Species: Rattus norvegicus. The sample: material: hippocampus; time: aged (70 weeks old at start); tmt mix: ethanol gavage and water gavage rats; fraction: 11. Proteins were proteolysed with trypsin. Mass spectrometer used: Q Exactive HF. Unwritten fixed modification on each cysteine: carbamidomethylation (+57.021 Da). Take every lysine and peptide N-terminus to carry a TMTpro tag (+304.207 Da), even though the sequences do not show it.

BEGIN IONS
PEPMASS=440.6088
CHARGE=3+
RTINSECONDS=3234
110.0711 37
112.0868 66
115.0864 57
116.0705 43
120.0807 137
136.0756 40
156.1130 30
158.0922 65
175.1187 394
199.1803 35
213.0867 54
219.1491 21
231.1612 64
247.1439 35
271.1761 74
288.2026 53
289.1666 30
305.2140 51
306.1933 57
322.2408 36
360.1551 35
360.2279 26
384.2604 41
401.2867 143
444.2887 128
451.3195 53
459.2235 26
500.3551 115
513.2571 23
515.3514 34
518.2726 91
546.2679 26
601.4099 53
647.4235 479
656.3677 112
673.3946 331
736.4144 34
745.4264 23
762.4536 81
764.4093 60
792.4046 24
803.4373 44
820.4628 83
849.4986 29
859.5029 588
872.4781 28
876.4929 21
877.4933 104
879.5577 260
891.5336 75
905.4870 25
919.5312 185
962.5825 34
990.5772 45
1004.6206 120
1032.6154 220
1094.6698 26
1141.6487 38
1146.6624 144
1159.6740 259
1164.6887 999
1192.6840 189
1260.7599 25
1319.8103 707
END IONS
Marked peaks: 112.0868 Imm-R-NH3; 120.0807 Imm-F; 158.0922 y1-NH3+; 175.1187 y1+; 213.0867 internal PD; 219.1491 internal FV-CO; 231.1612 b1++; 247.1439 internal FV; 271.1761 y2-NH3+; 288.2026 y2+; 305.2140 cleaved tag; 360.1551 internal PDF; 360.2279 internal FVL; 384.2604 y3-NH3+; 401.2867 y3+; 459.2235 internal PDFV; 500.3551 y4+; 647.4235 y5+; 656.3677 b3-NH3+; 673.3946 b3+; 745.4264 y6-NH3+; 762.4536 y6+; 803.4373 b4-NH3+; 820.4628 b4+; 859.5029 y7+; 891.5336 a5+; 919.5312 b5+; 1004.6206 a6+; 1032.6154 b6+; 1319.8103 p+
Call: RPDFVLIR
Estimated confidence: almost certain, 99%
Chemical formula: C55[13C]7H103N15[15N]2O14; Precursor error: -0.0 ppm; Intensity explained: 59%; Bonds covered: 7 of 7; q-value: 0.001; Source protein: Synapsin-2 (Syn2, Q63537); Location: 180-187; Organism: Rattus norvegicus; Neutral mass: 1318.805 Da; Cleavage: one end was not made by the enzyme